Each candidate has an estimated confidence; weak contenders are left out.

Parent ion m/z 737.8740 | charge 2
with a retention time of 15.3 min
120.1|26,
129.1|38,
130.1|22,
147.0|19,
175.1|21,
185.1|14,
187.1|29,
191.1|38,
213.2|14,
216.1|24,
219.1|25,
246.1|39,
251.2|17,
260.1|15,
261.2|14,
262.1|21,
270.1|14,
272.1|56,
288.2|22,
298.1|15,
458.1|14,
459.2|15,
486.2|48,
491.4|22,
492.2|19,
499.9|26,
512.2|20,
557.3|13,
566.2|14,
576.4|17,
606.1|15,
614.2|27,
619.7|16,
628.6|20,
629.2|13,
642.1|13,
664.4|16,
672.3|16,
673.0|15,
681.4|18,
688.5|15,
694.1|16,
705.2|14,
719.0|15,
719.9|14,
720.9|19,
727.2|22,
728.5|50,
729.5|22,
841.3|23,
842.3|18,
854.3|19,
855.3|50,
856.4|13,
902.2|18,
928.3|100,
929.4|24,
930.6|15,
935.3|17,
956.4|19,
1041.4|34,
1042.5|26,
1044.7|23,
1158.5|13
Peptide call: AFSQLSNLQSHSR
Estimated probability: 99%
Calculated mass: 1473.7324 Da
Intensity explained: 35%
Cleavages seen: 9 of 12
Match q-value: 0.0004
Observed mass: 1473.733 Da
Order taken from the database: A1-F2, S3-Q4, S10-H11
Assigned peaks:
175.1: y1
262.1: y2
486.2: y4
614.2: y5
727.2: y6
841.3: y7
928.3: y8
1041.4: y9
219.1: b2
288.2: b3-18
191.1: a2
728.5: parent-18(2+)
120.1: F immonium
929.4: y8 iso1
1042.5: y9 iso1

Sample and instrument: Organisms in this study: Drosophila melanogaster and Homo sapiens. Proteins were proteolysed with trypsin. Spectra were acquired on Orbitrap Fusion. Fragment masses are of low resolution, good to about 0.5 m/z.